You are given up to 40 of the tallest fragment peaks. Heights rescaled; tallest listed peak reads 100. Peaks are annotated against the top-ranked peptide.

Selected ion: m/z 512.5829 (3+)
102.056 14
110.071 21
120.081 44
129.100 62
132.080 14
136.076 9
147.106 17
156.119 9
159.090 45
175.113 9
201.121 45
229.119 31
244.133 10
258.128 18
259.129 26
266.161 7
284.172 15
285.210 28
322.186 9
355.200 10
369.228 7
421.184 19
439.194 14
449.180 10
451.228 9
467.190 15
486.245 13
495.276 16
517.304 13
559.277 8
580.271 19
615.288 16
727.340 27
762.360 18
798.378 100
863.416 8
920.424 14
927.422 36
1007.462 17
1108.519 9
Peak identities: 284.172 (y2 +HK), 486.245 (y4 +MA), 615.288 (y5 +E), 762.360 (y6 +F), 863.416 (y7 +T), 920.424 (y8 +G), 1007.462 (y9 +S), 1108.519 (y10 +T), 258.128 (b2 +WA), 266.161 (y2-18), 102.056 (imm. E), 110.071 (imm. H), 120.081 (imm. F), 159.090 (imm. W)
Top hit: WAVATSGTFEMAHK
Confidence in the match: very strong
PTMs: none | Monoisotopic mass: 1534.7238 Da | Residues the ladder does not order: W1-A2, V3-A4, M11-A12, H13-K14

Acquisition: Enzymatic digestion was performed using trypsin.